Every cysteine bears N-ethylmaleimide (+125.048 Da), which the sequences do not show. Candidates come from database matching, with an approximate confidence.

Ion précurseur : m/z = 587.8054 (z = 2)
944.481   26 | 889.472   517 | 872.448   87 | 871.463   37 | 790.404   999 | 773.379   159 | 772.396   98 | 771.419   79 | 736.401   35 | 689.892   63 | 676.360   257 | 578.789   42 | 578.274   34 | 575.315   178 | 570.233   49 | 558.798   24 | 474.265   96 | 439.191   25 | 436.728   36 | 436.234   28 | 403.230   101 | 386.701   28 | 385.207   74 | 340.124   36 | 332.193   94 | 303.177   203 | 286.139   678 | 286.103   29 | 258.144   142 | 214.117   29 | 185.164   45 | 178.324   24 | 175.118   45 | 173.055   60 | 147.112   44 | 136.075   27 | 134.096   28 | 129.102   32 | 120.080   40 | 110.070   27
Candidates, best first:
  DGLVNTTAAGQK (almost certain)
Formula: C48H83N15O19
Precursor error: -2.3 ppm
Matched intensity: 79%
Measured neutral mass: 1173.596 Da
Fragment matches: 147.112 is y1 | 332.193 is y3 | 403.230 is y4 | 474.265 is y5 | 575.315 is y6 | 676.360 is y7 | 790.404 is y8 | 889.472 is y9 | 173.055 is b2 | 286.139 is b3 | 385.207 is b4 | 129.102 is y1-H2O | 773.379 is y8-NH3 | 386.701 is y8-H2O++ | 871.463 is y9-H2O | 872.448 is y9-NH3 | 436.234 is y9-H2O++ | 436.728 is y9-NH3++ | 258.144 is a3 | 214.117 is internal VN

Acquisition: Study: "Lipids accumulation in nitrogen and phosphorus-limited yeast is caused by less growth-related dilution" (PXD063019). Organisms in this study: Yarrowia lipolytica and Rhodotorula toruloides. The sample: strain: IFO0880; material: cells; method: label-free data-dependent acquisition, Orbitrap Fusion Lumos. Digestion enzyme: trypsin. Fragmentation: HCD.